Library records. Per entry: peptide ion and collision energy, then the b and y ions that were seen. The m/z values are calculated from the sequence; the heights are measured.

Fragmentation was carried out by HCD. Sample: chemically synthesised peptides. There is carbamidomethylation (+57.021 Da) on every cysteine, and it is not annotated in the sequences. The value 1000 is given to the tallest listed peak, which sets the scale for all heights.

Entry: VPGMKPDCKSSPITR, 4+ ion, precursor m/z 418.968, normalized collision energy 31
175.119,190 y1
197.128,50 b2
243.655,630 y4(2+)
276.167,530 y2
287.171,60 y5(2+)
385.190,180 b4
387.529,40 y10(3+)
389.251,380 y3
396.523,40 b11(3+)
430.227,50 y11(3+)
473.908,10 y12(3+)
474.750,600 y8(2+)
486.303,940 y4
492.915,330 y13(3+)
500.251,20 b14(3+)
507.249,10 b9(2+)
525.266,760 y14(3+)
532.264,70 y9(2+)
573.336,450 y5
580.790,760 y10(2+)
594.281,30 b11(2+)
644.838,230 y11(2+)
660.367,1000 y6
710.358,70 y12(2+)
738.869,320 y13(2+)
788.462,100 y7
948.493,60 y8
1063.520,20 y9
1160.573,140 y10

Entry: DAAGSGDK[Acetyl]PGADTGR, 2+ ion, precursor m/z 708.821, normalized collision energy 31
175.119,10 y1
187.071,170 b2
232.140,30 y2
258.108,70 b3
315.130,50 b4
333.188,130 y3
337.167,10 y7(2+)
402.162,30 b5
422.220,40 y8(2+)
448.215,60 y4
459.183,10 b6
519.252,20 y5
551.760,20 y11(2+)
574.210,20 b7
576.274,60 y6
580.271,30 y12(2+)
615.789,30 y13(2+)
673.326,1000 y7
744.316,40 b8
843.432,160 y8
958.459,60 y9
1015.480,170 y10
1102.512,80 y11
1159.534,120 y12
1230.571,20 y13

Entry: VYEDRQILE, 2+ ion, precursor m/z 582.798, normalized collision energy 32
148.060,400 y1
261.145,430 y2
263.139,260 b2
392.182,20 b3
396.188,210 b6(2+)
452.730,50 b7(2+)
658.388,100 y5
663.310,90 b5
773.415,250 y6
791.368,520 b6
902.458,1000 y7
904.452,700 b7
1017.536,180 b8
1065.521,350 y8

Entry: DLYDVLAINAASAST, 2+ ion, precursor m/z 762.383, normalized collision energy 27
120.066,240 y1
207.098,900 y2
229.118,780 b2
278.135,100 y3
365.167,100 y4
392.182,360 b3
436.204,90 y5
507.209,1000 b4
606.277,930 b5
621.284,330 y7
719.361,480 b6
734.368,160 y8
790.398,820 b7
805.405,110 y9
903.482,300 b8
918.489,140 y10
1017.525,100 b9
1088.562,240 b10
1132.584,430 y12
1159.599,100 b11
1317.668,80 b13

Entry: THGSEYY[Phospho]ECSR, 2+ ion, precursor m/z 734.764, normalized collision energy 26
175.119,20 y1
239.114,690 b2
262.151,10 y2
296.135,100 b3
383.167,50 b4
422.182,40 y3
512.210,70 b5
551.224,40 y4
684.240,410 y10(2+)
794.254,60 y5
918.303,20 b7
957.317,130 y6
1047.346,20 b8
1086.360,40 y7
1173.392,120 y8
1230.413,1000 y9

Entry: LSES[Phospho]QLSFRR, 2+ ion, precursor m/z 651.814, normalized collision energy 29
175.119,890 y1
201.123,200 b2
331.220,170 y2
339.706,60 y5(2+)
403.735,1000 y6(2+)
478.288,160 y3
487.234,420 y7(2+)
565.320,500 y4
595.272,470 y9(2+)
678.405,270 y5
806.463,130 y6
1128.509,160 b9

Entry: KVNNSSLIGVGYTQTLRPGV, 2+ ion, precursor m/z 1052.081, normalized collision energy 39
118.086,20 y1
228.171,60 b2
272.160,210 y3
342.214,170 b3
428.262,130 y4
456.257,60 b4
541.346,120 y5
543.289,50 b5
630.321,70 b6
642.393,120 y6
743.405,90 b7
770.452,100 y7
856.489,40 b8
871.500,140 y8
913.510,40 b9
1034.563,120 y9
1091.584,730 y10
1190.653,150 y11
1247.674,1000 y12
1360.758,340 y13
1473.842,80 y14
1560.874,60 y15

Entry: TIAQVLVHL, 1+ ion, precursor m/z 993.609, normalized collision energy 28
215.139,110 b2
269.161,1000 y2
286.176,50 b3
368.229,460 y3
414.235,320 b4
481.313,450 y4
513.303,580 b5
580.382,230 y5
626.387,670 b6
708.440,150 y6
725.456,450 b7
779.477,190 y7
862.515,800 b8

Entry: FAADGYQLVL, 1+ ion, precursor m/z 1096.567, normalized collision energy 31
219.113,440 b2
231.170,100 y2
290.150,200 b3
472.313,140 y4
625.262,520 b6
753.320,1000 b7
866.404,970 b8
965.473,190 b9

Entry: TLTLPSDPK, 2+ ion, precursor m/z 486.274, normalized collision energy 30
147.113,50 y1
215.139,430 b2
244.166,1000 y2
316.187,180 b3
359.193,20 y3
446.225,20 y4
543.277,840 y5
656.361,180 y6
757.409,800 y7
870.493,10 y8

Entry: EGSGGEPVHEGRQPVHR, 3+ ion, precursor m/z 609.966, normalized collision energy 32
175.119,80 y1
187.071,60 b2
331.125,10 b4
425.244,60 y7(2+)
489.765,60 y8(2+)
508.299,20 y4
558.294,200 y9(2+)
607.829,40 y10(2+)
656.355,1000 y11(2+)
720.876,90 y12(2+)
749.387,190 y13(2+)
777.898,220 y14(2+)
821.414,160 y15(2+)
849.925,110 y16(2+)

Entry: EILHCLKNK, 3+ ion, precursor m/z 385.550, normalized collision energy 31
147.113,160 y1
261.156,270 y2
327.157,50 b5(2+)
331.686,110 y5(2+)
383.699,20 b6(2+)
389.251,140 y3
400.216,1000 y6(2+)
447.747,50 b7(2+)
456.758,350 y7(2+)
502.335,100 y4
504.768,60 b8(2+)
653.308,50 b5
662.365,460 y5
766.392,20 b6
799.424,100 y6